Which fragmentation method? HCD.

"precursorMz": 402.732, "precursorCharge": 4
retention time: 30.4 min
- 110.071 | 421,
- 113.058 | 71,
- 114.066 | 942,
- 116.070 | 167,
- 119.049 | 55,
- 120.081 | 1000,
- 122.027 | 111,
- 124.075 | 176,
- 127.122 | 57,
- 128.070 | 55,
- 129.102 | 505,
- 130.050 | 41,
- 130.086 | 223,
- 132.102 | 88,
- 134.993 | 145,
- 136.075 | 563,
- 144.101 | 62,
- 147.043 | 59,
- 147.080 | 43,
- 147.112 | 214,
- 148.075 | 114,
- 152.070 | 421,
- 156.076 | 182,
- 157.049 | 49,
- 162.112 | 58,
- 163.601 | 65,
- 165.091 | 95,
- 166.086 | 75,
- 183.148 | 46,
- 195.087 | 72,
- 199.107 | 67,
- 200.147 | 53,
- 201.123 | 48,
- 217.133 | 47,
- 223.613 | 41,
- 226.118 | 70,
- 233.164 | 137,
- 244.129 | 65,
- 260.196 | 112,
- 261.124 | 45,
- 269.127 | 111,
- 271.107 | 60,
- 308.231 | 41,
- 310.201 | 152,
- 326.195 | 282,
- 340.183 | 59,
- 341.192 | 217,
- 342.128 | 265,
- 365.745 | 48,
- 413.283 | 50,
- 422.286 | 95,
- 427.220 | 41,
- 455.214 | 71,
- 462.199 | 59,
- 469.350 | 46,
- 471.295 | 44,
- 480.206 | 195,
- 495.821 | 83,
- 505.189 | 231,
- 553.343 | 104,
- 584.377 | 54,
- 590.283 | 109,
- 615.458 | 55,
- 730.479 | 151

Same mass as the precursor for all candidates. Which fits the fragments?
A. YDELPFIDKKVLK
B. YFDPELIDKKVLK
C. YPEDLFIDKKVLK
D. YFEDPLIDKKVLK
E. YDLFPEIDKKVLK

Answer: C

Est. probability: 99%
Peak annotations:
120.081 → imm. F
136.075 → imm. Y
129.102 → y1-H2O
342.128 → internal PED
505.189 → b4
130.086 → y1-NH3
147.112 → y1
730.479 → y6
260.196 → y2
422.286 → y7²⁺
495.821 → y8²⁺
455.214 → internal PEDL
615.458 → y5
413.283 → y7-H2O²⁺
365.745 → y6²⁺
469.350 → y4-H2O
261.124 → b2
471.295 → internal DKKV
308.231 → y5²⁺